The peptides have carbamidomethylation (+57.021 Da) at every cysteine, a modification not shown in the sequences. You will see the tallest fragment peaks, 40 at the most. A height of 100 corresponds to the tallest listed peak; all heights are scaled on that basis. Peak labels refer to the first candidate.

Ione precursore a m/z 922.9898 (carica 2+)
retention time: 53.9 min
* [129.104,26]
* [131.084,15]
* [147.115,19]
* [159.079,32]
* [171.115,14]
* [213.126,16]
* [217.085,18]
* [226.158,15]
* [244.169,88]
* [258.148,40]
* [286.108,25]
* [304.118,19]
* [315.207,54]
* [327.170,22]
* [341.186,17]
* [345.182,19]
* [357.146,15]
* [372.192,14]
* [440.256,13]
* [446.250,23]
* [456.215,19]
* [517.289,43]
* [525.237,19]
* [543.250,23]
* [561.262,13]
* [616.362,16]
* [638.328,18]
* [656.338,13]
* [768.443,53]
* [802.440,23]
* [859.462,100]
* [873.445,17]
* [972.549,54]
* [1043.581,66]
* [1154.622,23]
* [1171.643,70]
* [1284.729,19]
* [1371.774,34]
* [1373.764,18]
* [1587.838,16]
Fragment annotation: 129.104 y1-H2O, 131.084 a2, 147.115 y1, 159.079 b2, 171.115 AV internal, 217.085 SE internal, 226.158 y2-H2O, 244.169 y2, 258.148 b3, 286.108 SES-H2O internal, 304.118 SES internal, 315.207 y3, 327.170 b4-H2O, 345.182 b4, 446.250 y4, 456.215 b5-H2O, 517.289 y5, 543.250 b6-H2O, 561.262 b6, 616.362 y6, 656.338 b7-H2O, 802.440 y7, 859.462 y8, 873.445 b9, 972.549 y9, 1043.581 y10, 1154.622 y11-NH3, 1171.643 y11, 1284.729 y12, 1371.774 y13, 1587.838 y15
Rank 1: SAVSESIQALGWVAMAPK
Estimated probability: 99%
PTMs: none
Calculated monoisotopic mass: 1843.9502 Da
Share of listed intensity explained: 84%
Protein: Adenylyl cyclase-associated protein 1 (CAP1, Q01518)
Position in protein: 132-149
Organism: Homo sapiens
Neutral mass: 1843.965 Da
Residues the ladder does not order: S1-A2

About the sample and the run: Biological source: Homo sapiens. Fragmentation mode: HCD.